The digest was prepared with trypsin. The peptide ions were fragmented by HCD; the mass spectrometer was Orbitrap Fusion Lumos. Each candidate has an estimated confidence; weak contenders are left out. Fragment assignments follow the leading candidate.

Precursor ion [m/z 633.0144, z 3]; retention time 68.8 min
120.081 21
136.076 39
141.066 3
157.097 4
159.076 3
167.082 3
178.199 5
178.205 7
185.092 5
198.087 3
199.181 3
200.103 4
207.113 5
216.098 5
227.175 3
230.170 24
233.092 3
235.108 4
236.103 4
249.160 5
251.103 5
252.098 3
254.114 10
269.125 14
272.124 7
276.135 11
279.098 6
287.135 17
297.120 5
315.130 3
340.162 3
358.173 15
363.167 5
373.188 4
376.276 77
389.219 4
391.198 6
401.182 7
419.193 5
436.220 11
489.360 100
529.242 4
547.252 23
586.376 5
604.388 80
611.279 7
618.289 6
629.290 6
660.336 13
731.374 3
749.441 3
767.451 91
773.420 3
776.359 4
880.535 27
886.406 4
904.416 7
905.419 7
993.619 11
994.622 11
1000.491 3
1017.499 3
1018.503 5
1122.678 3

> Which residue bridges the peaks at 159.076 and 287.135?
The difference is 128.059, which corresponds to glutamine (Q), residue mass 128.059.

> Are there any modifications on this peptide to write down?
Yes. Reportable: a TMT 6/10/11-plex tag on K15.

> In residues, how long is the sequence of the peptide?
15 amino acid residues.

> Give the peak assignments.
376.276 is y1 +K[TMT6plex], 489.360 is y2 +L, 604.388 is y3 +D, 767.451 is y4 +Y, 880.535 is y5 +L, 993.619 is y6 +L, 159.076 is b2 +AS, 287.135 is b3 +Q, 358.173 is b4 +A, 629.290 is b7 +PSS, 776.359 is b8 +F, 904.416 is b9 +Q, 1017.499 is b10 +L, 586.376 is y3-H2O, 749.441 is y4-H2O, 141.066 is b2-H2O, 269.125 is b3-H2O, 340.162 is b4-H2O, 611.279 is b7-H2O, 886.406 is b9-H2O, 157.097 is internal-PS-CO, 167.082 is internal-PS-H2O, 185.092 is internal-PS, 198.087 is internal-SQ-H2O, 199.181 is internal-LL-CO, 200.103 is internal-QA, 207.113 is internal-SF-CO, 216.098 is internal-SQ, 227.175 is internal-LL, 235.108 is internal-SF, 251.103 is internal-YD-CO, 254.114 is internal-PSS-H2O, 272.124 is internal-PSS, 276.135 is internal-FQ, 279.098 is internal-YD, 363.167 is internal-SFQ, 389.219 is internal-FQL, 419.193 is internal-PSSF, 547.252 is internal-PSSFQ, 660.336 is internal-PSSFQL, 120.081 is imm F, 136.076 is imm Y, 230.170 is cleaved tag, 905.419 is b9 13C, 994.622 is y6 13C

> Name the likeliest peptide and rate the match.
#1 ASQAPSSFQLLYDLK[TMT6plex] [very high]

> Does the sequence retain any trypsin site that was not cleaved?
No missed cleavages.